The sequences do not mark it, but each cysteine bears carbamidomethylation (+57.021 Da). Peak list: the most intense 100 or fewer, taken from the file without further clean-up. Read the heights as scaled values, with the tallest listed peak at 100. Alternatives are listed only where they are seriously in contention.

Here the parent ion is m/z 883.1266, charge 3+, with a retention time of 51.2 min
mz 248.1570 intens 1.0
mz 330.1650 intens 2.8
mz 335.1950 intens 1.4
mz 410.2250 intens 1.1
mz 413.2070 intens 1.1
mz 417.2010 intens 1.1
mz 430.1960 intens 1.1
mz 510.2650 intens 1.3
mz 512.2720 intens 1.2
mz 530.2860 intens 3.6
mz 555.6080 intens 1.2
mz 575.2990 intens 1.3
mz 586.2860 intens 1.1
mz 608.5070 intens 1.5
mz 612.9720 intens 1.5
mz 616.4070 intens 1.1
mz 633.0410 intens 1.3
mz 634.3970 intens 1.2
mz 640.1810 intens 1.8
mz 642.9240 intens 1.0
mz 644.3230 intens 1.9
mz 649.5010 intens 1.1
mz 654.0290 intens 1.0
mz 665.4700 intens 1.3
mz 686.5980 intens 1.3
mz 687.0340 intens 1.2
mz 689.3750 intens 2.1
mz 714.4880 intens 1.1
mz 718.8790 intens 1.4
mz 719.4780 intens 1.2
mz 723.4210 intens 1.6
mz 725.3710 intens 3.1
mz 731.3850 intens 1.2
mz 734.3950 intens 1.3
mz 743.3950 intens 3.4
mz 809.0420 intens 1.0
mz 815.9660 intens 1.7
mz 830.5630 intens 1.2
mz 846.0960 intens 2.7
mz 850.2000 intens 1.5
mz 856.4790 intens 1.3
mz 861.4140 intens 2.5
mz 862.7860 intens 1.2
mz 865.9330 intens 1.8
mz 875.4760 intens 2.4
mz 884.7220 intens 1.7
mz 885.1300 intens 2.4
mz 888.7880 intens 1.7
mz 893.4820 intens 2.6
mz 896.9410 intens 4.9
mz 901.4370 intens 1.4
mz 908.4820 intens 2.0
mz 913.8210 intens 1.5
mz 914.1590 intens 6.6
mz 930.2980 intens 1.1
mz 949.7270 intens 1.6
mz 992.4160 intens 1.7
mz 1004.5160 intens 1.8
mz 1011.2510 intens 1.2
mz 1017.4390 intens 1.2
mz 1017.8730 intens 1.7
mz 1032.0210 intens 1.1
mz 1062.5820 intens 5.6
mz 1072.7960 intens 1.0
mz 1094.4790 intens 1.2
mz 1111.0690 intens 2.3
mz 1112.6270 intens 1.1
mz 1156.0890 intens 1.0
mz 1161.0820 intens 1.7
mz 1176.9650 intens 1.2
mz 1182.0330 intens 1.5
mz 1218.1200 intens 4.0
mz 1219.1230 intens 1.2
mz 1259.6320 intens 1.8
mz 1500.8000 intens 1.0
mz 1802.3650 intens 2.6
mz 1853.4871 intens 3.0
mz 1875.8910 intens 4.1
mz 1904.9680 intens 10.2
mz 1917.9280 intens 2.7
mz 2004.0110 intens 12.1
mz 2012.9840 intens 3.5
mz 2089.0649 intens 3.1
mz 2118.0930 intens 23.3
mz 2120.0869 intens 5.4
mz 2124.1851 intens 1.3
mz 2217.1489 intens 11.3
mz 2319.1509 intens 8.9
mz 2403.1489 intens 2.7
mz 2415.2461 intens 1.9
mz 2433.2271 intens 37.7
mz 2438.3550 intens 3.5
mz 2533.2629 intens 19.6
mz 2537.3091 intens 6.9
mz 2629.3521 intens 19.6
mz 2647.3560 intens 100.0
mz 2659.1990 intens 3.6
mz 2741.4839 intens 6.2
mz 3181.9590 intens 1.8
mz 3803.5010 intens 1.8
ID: ITDTVNVIYEGYLINKDVFDSTK
Reliability: 90%
Modifications: none
Elemental formula: C120H187N27O40
Calculated monoisotopic mass: 2646.3429 Da
Share of listed intensity explained: 52%
Bond coverage: 9 of 22
Protein match: Peptidyl-prolyl cis-trans isomerase (Fjoh_3911, A5FCZ3)
Protein positions: 122-144
Residues the ladder does not order: I1-T2, Y9-D20, T22-K23
Ions assigned: 248.1570 -> y2+, 330.1650 -> b3+, 335.1950 -> y3+, 413.2070 -> b4-H2O+, 417.2010 -> int(TDTV), 430.1960 -> int(DTVN), 512.2720 -> b5-H2O+, 530.2860 -> b5+, 575.2990 -> y10-NH3++, 644.3230 -> b6+, 725.3710 -> b7-H2O+, 743.3950 -> b7+, 856.4790 -> b8+, 1904.9680 -> y16+, 2004.0110 -> y17+, 2118.0930 -> y18+, 2217.1489 -> y19+, 2415.2461 -> y21-H2O+, 2433.2271 -> y21+, 2647.3560 -> prec+

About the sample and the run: Organism of origin: Flavobacterium johnsoniae. The digesting enzyme was trypsin. Data were collected on timsTOF Pro.